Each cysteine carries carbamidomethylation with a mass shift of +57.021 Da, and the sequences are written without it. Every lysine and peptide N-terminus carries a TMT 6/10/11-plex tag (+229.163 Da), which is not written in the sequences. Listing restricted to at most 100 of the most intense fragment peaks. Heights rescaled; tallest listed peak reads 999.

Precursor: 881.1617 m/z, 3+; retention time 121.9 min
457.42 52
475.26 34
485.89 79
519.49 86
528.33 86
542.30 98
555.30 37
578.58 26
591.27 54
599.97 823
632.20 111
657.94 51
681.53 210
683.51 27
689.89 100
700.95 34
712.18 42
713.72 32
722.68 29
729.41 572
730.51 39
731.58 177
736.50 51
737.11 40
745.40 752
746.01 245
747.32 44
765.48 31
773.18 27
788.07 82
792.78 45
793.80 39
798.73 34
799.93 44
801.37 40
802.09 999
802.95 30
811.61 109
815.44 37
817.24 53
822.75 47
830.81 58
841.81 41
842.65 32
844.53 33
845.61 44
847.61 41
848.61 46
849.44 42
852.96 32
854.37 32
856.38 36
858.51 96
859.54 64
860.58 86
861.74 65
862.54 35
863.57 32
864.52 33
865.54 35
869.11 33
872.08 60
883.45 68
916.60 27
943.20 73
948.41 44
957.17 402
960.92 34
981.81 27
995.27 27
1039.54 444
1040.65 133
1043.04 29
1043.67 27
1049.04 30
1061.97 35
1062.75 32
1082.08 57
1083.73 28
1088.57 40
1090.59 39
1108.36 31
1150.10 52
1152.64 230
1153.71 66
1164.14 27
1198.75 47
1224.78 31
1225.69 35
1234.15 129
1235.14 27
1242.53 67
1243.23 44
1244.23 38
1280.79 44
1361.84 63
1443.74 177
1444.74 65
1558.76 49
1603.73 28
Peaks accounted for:
m/z 542.30: b(6)^2+
m/z 599.97: b(7)^2+
m/z 681.53: b(8)^2+
m/z 683.51: b(2)-NH3
m/z 729.41: y(6)
m/z 730.51: y(6) isotope
m/z 745.40: b(9)^2+
m/z 802.09: b(10)^2+
m/z 858.51: y(7)-H2O
m/z 957.17: b(12)^2+
m/z 1039.54: y(8)
m/z 1040.65: y(8) isotope
m/z 1083.73: b(6)
m/z 1150.10: y(17)^2+
m/z 1152.64: y(9)
m/z 1153.71: y(9) isotope
m/z 1198.75: b(7)
m/z 1234.15: b(17)^2+
m/z 1361.84: b(8)
m/z 1443.74: y(11)
m/z 1444.74: y(11) isotope
m/z 1558.76: y(12)
Likeliest peptide: IKVNGIDYQLYFPITQDR, probability 0.99
Formula: C117[13C]8H195N27[15N]2O33
Calculated mass: 2640.4681 Da
Backbone bonds with an ion: 8 of 17
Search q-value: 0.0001
Protein: Small ribosomal subunit protein uS9m (MRPS9, P82933)
Location: 293-310
Precursor neutral mass: 2640.463 Da
Order taken from the database: K2-I6, Y11-F12, P13-D17

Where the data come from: The material is from Homo sapiens. Sample conditions: fraction: 5. Digestion protease: trypsin. Fragmentation was carried out by CID, with Orbitrap Fusion Lumos as the instrument. Expect fragment mass errors of up to 0.5 m/z.